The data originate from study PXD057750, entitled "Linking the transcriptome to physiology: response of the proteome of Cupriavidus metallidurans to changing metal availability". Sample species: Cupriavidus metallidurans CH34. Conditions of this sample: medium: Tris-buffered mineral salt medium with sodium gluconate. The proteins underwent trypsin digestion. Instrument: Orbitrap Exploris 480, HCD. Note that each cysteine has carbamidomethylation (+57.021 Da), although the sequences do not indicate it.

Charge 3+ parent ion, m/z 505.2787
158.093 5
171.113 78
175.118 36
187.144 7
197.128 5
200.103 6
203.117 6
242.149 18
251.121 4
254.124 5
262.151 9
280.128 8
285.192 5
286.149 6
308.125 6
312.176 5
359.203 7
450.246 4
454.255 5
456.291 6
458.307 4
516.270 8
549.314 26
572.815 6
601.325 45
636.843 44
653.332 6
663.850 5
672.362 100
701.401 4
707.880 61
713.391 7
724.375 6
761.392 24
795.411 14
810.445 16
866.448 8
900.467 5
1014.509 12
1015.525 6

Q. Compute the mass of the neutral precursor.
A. Computed: 1512.814 Da. Method: (m/z − 1.00728) × 3.

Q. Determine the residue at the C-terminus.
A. Arginine (R)

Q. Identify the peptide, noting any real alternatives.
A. VAAAGINRPDVFQR
Posterior probability: 99%

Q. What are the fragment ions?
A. 158.09: y1-NH3; 171.11: b2; 175.12: y1; 200.10: int. AAG; 242.15: b3; 286.15: y2-NH3; 450.25: y3; 516.27: y8++; 549.31: y4; 572.82: y9++; 601.33: y10++; 636.84: y11++; 663.85: y12-NH3++; 672.36: y12++; 707.88: y13++; 761.39: y6; 900.47: y7-NH3; 1014.51: y8-NH3

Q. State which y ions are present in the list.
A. y1, y3, y4, y6, y8, y9, y10, y11, y12 and y13.